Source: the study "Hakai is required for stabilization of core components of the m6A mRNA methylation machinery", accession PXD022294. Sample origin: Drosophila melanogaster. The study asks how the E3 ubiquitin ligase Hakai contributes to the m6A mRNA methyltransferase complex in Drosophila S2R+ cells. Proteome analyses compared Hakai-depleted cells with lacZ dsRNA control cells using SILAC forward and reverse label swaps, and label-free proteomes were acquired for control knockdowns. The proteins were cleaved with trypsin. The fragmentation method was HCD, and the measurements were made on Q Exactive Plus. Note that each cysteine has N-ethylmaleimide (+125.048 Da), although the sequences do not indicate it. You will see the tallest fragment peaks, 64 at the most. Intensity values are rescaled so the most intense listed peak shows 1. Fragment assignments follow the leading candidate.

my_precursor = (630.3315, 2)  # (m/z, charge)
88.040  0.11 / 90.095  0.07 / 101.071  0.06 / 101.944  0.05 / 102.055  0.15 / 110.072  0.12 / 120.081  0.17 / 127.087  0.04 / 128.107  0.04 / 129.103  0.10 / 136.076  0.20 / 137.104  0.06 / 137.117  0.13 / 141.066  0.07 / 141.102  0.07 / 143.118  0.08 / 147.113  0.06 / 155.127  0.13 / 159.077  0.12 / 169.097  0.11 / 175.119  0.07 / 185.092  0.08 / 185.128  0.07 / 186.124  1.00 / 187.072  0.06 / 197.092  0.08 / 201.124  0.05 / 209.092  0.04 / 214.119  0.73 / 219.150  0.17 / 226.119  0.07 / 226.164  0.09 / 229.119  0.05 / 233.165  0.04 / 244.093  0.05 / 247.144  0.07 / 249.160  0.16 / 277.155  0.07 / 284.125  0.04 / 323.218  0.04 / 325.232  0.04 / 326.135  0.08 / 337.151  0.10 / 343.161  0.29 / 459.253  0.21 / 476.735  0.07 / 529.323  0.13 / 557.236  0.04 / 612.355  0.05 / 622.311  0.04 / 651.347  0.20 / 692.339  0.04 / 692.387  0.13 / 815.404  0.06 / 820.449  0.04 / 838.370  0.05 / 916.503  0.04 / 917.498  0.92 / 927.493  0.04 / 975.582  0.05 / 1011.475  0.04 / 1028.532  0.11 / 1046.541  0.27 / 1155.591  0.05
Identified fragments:
  155.127 y1 +K[Label:13C(6)15N(2)]
  226.164 y2 +A
  325.232 y3 +V
  529.323 y5 +GF
  692.387 y6 +Y
  820.449 y7 +Q
  917.498 y8 +P
  459.253 y8²⁺
  1046.541 y9 +E
  214.119 b2 +NV
  343.161 b3 +E
  137.117 y1-H2O
  1028.532 y9-H2O
  197.092 b2-NH3
  326.135 b3-NH3
  186.124 a2
  201.124 internal VE-CO
  219.150 internal FV-CO
  226.119 internal PQ
  229.119 internal VE
  247.144 internal FV
  692.339 internal PQYGFV
  101.071 imm Q
  102.055 imm E
  120.081 imm F
  136.076 imm Y
Rank 1: NVEPQYGFVAK[Label:13C(6)15N(2)]
ID confidence: confident
Not ruled out: -
Mods: a heavy SILAC label on K11; Matched intensity: 67%; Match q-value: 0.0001; From protein: Transcription initiation factor TFIID subunit 6 (Taf6, P49847); Organism: Drosophila melanogaster; Neutral mass: 1258.648 Da; Residues whose order the peaks leave open: N1-V2, G7-F8